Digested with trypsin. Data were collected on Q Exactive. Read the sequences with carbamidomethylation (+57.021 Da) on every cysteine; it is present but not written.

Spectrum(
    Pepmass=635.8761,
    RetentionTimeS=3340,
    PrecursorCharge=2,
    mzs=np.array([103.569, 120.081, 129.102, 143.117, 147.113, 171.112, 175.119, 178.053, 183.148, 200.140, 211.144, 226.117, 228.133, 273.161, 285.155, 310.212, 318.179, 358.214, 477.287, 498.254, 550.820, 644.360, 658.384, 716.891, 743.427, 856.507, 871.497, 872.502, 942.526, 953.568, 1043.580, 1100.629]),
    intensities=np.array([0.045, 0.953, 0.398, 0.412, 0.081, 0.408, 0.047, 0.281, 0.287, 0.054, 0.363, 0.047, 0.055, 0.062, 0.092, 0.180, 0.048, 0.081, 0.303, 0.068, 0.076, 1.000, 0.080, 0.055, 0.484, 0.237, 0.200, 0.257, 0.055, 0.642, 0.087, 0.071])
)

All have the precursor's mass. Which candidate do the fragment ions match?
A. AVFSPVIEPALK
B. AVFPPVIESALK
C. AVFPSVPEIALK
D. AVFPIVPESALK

Candidate D.

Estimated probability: 99%
Interpreted peaks:
  147.113 y1+
  644.360 y6+
  743.427 y7+
  856.507 y8+
  953.568 y9+
  477.287 y9++
  1100.629 y10+
  550.820 y10++
  171.112 b2+
  318.179 b3+
  129.102 y1-H2O+
  143.117 a2+
  183.148 int PI-CO
  211.144 int PI
  310.212 int PIV
  358.214 int FPI
  498.254 int PESAL
  120.081 imm F